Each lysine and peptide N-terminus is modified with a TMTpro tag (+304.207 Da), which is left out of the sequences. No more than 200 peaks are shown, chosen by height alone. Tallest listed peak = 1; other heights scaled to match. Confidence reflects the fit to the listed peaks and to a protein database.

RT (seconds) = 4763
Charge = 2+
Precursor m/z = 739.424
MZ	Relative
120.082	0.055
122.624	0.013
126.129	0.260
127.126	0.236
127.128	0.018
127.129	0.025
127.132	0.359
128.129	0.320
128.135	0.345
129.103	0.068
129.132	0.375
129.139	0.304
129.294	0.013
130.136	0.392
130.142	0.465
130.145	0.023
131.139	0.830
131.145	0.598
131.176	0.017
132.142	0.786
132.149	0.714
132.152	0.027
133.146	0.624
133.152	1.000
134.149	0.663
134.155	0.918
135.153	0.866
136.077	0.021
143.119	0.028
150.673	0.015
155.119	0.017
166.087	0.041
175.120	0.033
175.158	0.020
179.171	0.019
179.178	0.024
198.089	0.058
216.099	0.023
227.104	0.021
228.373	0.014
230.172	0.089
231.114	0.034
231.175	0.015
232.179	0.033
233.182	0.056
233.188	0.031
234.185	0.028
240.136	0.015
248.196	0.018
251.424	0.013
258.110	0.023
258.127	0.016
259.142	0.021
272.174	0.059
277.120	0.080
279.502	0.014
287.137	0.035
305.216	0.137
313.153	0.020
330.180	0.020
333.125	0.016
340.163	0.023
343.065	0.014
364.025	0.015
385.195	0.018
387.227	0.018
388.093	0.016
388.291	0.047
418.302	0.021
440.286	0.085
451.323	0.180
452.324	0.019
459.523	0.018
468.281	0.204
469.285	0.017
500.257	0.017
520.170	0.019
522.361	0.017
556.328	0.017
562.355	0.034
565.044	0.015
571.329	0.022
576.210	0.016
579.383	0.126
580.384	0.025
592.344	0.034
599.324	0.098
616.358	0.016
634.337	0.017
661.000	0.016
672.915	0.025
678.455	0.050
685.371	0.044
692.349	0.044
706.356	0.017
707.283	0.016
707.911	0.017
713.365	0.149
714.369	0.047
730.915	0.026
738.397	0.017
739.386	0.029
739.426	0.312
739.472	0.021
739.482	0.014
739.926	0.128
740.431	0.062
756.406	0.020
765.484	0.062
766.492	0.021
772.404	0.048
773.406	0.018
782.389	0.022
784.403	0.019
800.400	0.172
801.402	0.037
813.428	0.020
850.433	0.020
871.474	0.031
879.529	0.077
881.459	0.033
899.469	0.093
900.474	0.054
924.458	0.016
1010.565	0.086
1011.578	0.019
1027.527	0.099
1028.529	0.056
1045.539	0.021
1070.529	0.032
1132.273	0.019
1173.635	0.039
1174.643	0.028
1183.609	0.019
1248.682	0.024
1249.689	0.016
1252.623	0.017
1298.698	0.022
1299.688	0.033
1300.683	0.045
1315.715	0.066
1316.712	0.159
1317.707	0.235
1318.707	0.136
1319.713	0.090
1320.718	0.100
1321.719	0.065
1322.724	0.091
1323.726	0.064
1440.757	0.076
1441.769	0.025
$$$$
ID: YMNSVQK (prob. 0.99)
PTMs: only the fixed ones | Formula: C53[13C]14H110N12[15N]4O18S | Theoretical neutral mass: 1476.8256 Da | Matched intensity: 80% | Protein match: Erbin (Erbin, Q80TH2) | Protein positions: 551-557 | Species: Mus musculus | Precursor neutral mass: 1476.833 Da | Residues the ladder does not order: none
What each peak is:
mz,ion
451.323,y1
579.383,y2
678.455,y3
765.484,y4
879.529,y5
1010.565,y6
468.281,b1
599.324,b2
713.365,b3
800.400,b4
899.469,b5
1027.527,b6
562.355,y2-NH3
782.389,b4-H2O
881.459,b5-H2O
440.286,a1
571.329,a2
685.371,a3
772.404,a4
871.474,a5
730.915,precursor-NH3++
739.426,precursor++
333.125,int. MNS
136.077,Imm-Y
305.216,tag ion
126.129,tag reporter
127.126,tag reporter
127.128,tag reporter
127.129,tag reporter
127.132,tag reporter
128.129,tag reporter
128.135,tag reporter
129.132,tag reporter
129.139,tag reporter
130.136,tag reporter
130.142,tag reporter
130.145,tag reporter
131.139,tag reporter
131.145,tag reporter
132.142,tag reporter
132.149,tag reporter
132.152,tag reporter
133.146,tag reporter
133.152,tag reporter
134.149,tag reporter
134.155,tag reporter
135.153,tag reporter
452.324,y1 13C
469.285,b1 13C
580.384,y2 13C
714.369,b3 13C
739.926,precursor++ 13C
740.431,precursor++ 13C2
766.492,y4 13C
773.406,a4 13C
801.402,b4 13C
900.474,b5 13C
1028.529,b6 13C

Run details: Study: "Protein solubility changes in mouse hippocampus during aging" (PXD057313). The sample derives from Mus musculus. Conditions of this sample: run type: fraction series; material: hippocampus; fraction: 7. Protease used: trypsin. The peptide ions were fragmented by HCD; the mass spectrometer was Orbitrap Exploris 480.